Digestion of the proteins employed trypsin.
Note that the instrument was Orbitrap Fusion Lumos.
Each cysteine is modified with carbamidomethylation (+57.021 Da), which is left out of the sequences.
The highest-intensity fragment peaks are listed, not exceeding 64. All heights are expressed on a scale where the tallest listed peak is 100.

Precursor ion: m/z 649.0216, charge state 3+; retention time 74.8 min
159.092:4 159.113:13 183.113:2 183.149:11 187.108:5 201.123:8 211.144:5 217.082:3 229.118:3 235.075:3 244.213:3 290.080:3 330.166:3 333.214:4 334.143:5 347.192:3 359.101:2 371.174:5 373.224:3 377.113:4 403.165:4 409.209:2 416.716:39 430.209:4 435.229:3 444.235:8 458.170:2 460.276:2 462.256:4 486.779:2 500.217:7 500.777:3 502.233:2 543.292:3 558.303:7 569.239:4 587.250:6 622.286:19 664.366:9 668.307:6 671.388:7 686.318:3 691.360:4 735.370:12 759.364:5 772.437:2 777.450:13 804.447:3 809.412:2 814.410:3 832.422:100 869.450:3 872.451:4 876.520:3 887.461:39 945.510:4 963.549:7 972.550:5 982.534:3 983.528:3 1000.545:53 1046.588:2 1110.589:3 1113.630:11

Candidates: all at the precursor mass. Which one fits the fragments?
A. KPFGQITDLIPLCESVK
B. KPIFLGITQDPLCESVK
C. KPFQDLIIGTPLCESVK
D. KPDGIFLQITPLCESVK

Answer A: KPFGQITDLIPLCESVK.

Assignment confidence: 0.99
Peaks accounted for:
* 183.149 = internal IP-CO
* 201.123 = internal DL-CO
* 211.144 = internal IP
* 217.082 = internal TD
* 229.118 = internal DL
* 290.080 = internal CE
* 330.166 = internal ITD
* 333.214 = y3
* 359.101 = internal CES-H2O
* 371.174 = internal PLC
* 373.224 = b3
* 377.113 = internal CES
* 403.165 = internal LCE
* 416.716 = y7 2+
* 430.209 = internal PFGQ
* 435.229 = b8-H2O 2+
* 444.235 = b8 2+
* 462.256 = y4
* 500.217 = internal PLCE
* 500.777 = b9 2+
* 543.292 = internal PFGQI
* 558.303 = b5
* 587.250 = internal PLCES
* 622.286 = y5
* 671.388 = b6
* 686.318 = internal PLCESV
* 735.370 = y6
* 772.437 = b7
* 814.410 = y7-H2O
* 832.422 = y7
* 869.450 = b8-H2O
* 887.461 = b8
* 945.510 = y8
* 972.550 = a9
* 982.534 = b9-H2O
* 983.528 = b9-NH3
* 1000.545 = b9
* 1113.630 = b10
Probable co-eluting peptide: SVM(+15.99)SVIGFLAEK (2+), giving b2 187.108, b3 334.143, y3 347.192, y4 460.276, y6 664.366, y7 777.450, y8 876.520, y9 963.549, y10 1110.589